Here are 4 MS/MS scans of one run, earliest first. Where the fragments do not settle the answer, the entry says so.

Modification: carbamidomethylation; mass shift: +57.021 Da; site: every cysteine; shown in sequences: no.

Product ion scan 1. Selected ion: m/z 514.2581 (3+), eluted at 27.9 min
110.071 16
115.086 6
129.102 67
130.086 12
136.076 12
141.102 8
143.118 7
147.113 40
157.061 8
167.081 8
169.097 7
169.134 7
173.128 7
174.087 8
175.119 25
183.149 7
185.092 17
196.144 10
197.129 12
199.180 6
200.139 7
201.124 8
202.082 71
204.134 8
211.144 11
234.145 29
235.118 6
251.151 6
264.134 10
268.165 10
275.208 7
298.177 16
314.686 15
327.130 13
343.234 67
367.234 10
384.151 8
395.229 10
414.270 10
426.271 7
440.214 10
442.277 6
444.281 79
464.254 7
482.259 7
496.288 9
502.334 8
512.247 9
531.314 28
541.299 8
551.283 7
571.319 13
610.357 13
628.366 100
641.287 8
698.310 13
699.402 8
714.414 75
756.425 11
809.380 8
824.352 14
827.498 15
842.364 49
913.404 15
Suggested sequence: KPGNN(+0.98)EGSGAPSPLSK
Estimated confidence: uncertain, 55%
Close rivals: KPGN(+0.98)NEGSGAPSPLSK, uncertain, 45%
Too few site-determining ions to place the modification firmly.
Fragment annotation, assuming the first:
110.071 16 ?
115.086 6 ?
129.102 67 y1-H2O
130.086 12 y1-NH3
136.076 12 ?
141.102 8 ?
143.118 7 ?
147.113 40 y1
157.061 8 ?
167.081 8 ?
169.097 7 ?
169.134 7 ?
173.128 7 ?
174.087 8 ?
175.119 25 ?
183.149 7 ?
185.092 17 ?
196.144 10 ?
197.129 12 ?
199.180 6 ?
200.139 7 ?
201.124 8 ?
202.082 71 int. GSG
204.134 8 ?
211.144 11 ?
234.145 29 y2
235.118 6 ?
251.151 6 ?
264.134 10 ?
268.165 10 ?
275.208 7 ?
298.177 16 int. SPL
314.686 15 y6²⁺
327.130 13 ?
343.234 67 ?
367.234 10 ?
384.151 8 int. PGNN(+0.98)
395.229 10 int. PSPL
414.270 10 ?
426.271 7 y4-H2O
440.214 10 ?
442.277 6 ?
444.281 79 y4
464.254 7 ?
482.259 7 int. PSPLS
496.288 9 ?
502.334 8 ?
512.247 9 b5
531.314 28 y5
541.299 8 ?
551.283 7 ?
571.319 13 ?
610.357 13 y6-H2O
628.366 100 y6
641.287 8 b6
698.310 13 b7
699.402 8 y7
714.414 75 ?
756.425 11 y8
809.380 8 ?
824.352 14 b9-H2O
827.498 15 ?
842.364 49 b9
913.404 15 b10

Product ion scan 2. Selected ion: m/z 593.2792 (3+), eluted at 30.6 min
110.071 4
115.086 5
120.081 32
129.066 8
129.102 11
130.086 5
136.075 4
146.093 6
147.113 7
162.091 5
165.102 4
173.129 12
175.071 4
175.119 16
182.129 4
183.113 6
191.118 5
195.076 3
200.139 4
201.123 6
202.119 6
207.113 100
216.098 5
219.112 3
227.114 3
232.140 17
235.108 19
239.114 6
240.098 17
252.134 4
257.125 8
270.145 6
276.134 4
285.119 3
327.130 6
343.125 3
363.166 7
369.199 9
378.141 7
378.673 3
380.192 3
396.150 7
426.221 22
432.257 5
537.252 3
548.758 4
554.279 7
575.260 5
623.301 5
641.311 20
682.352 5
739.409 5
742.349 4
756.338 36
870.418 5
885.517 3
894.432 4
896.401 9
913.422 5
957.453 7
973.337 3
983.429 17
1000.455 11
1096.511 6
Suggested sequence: SFQQSSLSR(+0.98)DSQGHGR
Estimated confidence: secure, 99%
Fragment annotation:
110.071 4 imm(H)
115.086 5 ?
120.081 32 imm(F)
129.066 8 ?
129.102 11 ?
130.086 5 ?
136.075 4 ?
146.093 6 ?
147.113 7 ?
162.091 5 ?
165.102 4 ?
173.129 12 int. SL-CO
175.071 4 int. SS
175.119 16 y1
182.129 4 ?
183.113 6 int. SL-H2O
191.118 5 ?
195.076 3 ?
200.139 4 ?
201.123 6 int. SL
202.119 6 ?
207.113 100 a2
216.098 5 int. QS
219.112 3 ?
227.114 3 ?
232.140 17 y2
235.108 19 b2
239.114 6 ?
240.098 17 ?
252.134 4 ?
257.125 8 int. QQ
270.145 6 ?
276.134 4 int. FQ
285.119 3 ?
327.130 6 ?
343.125 3 ?
363.166 7 b3
369.199 9 y3
378.141 7 ?
378.673 3 y7²⁺
380.192 3 ?
396.150 7 ?
426.221 22 y4
432.257 5 ?
537.252 3 y5-NH3
548.758 4 y10-NH3²⁺
554.279 7 y5
575.260 5 ?
623.301 5 y6-H2O
641.311 20 y6
682.352 5 ?
739.409 5 ?
742.349 4 ?
756.338 36 y7
870.418 5 ?
885.517 3 ?
894.432 4 ?
896.401 9 y8-NH3
913.422 5 y8
957.453 7 ?
973.337 3 ?
983.429 17 y9-NH3
1000.455 11 y9
1096.511 6 y10-NH3

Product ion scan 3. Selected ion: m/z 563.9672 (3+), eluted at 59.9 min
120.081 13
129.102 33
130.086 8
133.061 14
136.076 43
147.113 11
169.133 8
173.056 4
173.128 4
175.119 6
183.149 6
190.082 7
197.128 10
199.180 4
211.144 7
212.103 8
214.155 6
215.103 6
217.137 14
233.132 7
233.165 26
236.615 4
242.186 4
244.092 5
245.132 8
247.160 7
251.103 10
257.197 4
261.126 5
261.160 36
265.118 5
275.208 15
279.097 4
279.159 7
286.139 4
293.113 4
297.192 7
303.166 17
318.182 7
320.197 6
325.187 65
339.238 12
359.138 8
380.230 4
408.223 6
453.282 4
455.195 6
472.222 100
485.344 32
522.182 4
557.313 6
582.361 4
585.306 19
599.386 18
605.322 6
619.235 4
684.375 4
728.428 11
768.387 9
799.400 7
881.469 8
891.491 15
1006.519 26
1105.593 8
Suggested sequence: (+42.01)-LGQMIVDYENPLKK
Estimated confidence: secure, 99%
Fragment annotation:
120.081 13 ?
129.102 33 y1-H2O
130.086 8 y1-NH3
133.061 14 ?
136.076 43 imm(Y)
147.113 11 y1
169.133 8 ?
173.056 4 ?
173.128 4 ?
175.119 6 ?
183.149 6 int. PL-CO
190.082 7 ?
197.128 10 ?
199.180 4 ?
211.144 7 int. PL
212.103 8 int. NP
214.155 6 ?
215.103 6 int. VD
217.137 14 int. MI-CO
233.132 7 ?
233.165 26 ?
236.615 4 ?
242.186 4 int. LK
244.092 5 int. EN
245.132 8 int. MI
247.160 7 ?
251.103 10 int. DY-CO
257.197 4 y2-H2O
261.126 5 ?
261.160 36 ?
265.118 5 int. YE-CO
275.208 15 y2
279.097 4 int. DY
279.159 7 ?
286.139 4 ?
293.113 4 int. YE
297.192 7 ?
303.166 17 ?
318.182 7 ?
320.197 6 ?
325.187 65 int. NPL
339.238 12 int. PLK
359.138 8 ?
380.230 4 ?
408.223 6 ?
453.282 4 int. NPLK
455.195 6 b4-NH3
472.222 100 b4
485.344 32 y4
522.182 4 int. DYEN
557.313 6 a5
582.361 4 y5-NH3
585.306 19 b5
599.386 18 y5
605.322 6 ?
619.235 4 ?
684.375 4 b6
728.428 11 y6
768.387 9 ?
799.400 7 b7
881.469 8 ?
891.491 15 y7
1006.519 26 y8
1105.593 8 y9

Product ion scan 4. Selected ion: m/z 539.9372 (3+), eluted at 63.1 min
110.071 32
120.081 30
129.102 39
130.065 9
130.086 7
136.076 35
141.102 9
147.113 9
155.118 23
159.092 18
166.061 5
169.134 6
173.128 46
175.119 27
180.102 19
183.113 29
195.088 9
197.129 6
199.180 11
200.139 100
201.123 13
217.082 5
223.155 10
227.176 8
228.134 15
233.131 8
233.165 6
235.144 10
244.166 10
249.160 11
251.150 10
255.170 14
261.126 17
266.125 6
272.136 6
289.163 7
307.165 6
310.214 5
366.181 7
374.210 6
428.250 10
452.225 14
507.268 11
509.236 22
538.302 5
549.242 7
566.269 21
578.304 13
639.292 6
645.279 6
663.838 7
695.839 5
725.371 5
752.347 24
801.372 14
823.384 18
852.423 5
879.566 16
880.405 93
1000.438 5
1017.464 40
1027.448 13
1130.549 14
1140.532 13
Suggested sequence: NLLM(+15.99)IHGAWNYNR
Estimated confidence: secure, 99%
Fragment annotation:
110.071 32 imm(H)
120.081 30 ?
129.102 39 ?
130.065 9 ?
130.086 7 ?
136.076 35 imm(Y)
141.102 9 ?
147.113 9 ?
155.118 23 ?
159.092 18 imm(W)
166.061 5 ?
169.134 6 ?
173.128 46 ?
175.119 27 y1
180.102 19 ?
183.113 29 ?
195.088 9 int. HG
197.129 6 ?
199.180 11 int. LL-CO
200.139 100 a2
201.123 13 ?
217.082 5 ?
223.155 10 int. IH-CO
227.176 8 int. LL
228.134 15 b2
233.131 8 int. LM(+15.99)-CO
233.165 6 ?
235.144 10 ?
244.166 10 ?
249.160 11 ?
251.150 10 int. IH
255.170 14 ?
261.126 17 int. LM(+15.99)
266.125 6 int. HGA
272.136 6 y2-NH3
289.163 7 y2
307.165 6 ?
310.214 5 ?
366.181 7 ?
374.210 6 int. LLM(+15.99)
428.250 10 ?
452.225 14 y3
507.268 11 ?
509.236 22 y8²⁺
538.302 5 ?
549.242 7 y4-NH3
566.269 21 y4
578.304 13 ?
639.292 6 y10²⁺
645.279 6 ?
663.838 7 y11-CH4SO²⁺
695.839 5 y11²⁺
725.371 5 ?
752.347 24 y5
801.372 14 ?
823.384 18 y6
852.423 5 ?
879.566 16 ?
880.405 93 y7
1000.438 5 y8-NH3
1017.464 40 y8
1027.448 13 ?
1130.549 14 y9
1140.532 13 ?

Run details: Source species: Homo sapiens. The protease used was trypsin. Fragmentation mode: HCD.